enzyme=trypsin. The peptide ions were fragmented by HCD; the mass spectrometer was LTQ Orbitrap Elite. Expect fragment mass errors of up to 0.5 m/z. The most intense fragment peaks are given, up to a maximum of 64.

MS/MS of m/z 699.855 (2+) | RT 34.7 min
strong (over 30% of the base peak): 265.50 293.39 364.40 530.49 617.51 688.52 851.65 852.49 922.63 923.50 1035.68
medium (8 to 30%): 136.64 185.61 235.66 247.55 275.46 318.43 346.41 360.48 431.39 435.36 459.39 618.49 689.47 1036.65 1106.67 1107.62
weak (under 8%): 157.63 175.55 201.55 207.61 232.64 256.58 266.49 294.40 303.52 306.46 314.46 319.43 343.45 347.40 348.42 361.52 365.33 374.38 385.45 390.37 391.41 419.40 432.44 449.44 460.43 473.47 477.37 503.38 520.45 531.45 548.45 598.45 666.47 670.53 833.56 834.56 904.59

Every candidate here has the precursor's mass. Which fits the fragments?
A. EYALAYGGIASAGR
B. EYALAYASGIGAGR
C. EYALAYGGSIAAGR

B
Matched b and y ions per candidate: 12 for A, 15 for B and 12 for C.

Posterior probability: 99%
Fragment assignments: 360.48 is y4+ | 473.47 is y5+ | 530.49 is y6+ | 617.51 is y7+ | 688.52 is y8+ | 851.65 is y9+ | 922.63 is y10+ | 1035.68 is y11+ | 1106.67 is y12+ | 293.39 is b2+ | 364.40 is b3+ | 477.37 is b4+ | 548.45 is b5+ | 670.53 is y8-H2O+ | 833.56 is y9-H2O+ | 904.59 is y10-H2O+ | 346.41 is b3-H2O+ | 459.39 is b4-H2O+ | 449.44 is a4+ | 520.45 is a5+ | 361.52 is y4+ isotope | 365.33 is b3+ isotope | 460.43 is b4-H2O+ isotope | 618.49 is y7+ isotope | 689.47 is y8+ isotope | 852.49 is y9+ isotope | 923.50 is y10+ isotope | 1036.65 is y11+ isotope | 1107.62 is y12+ isotope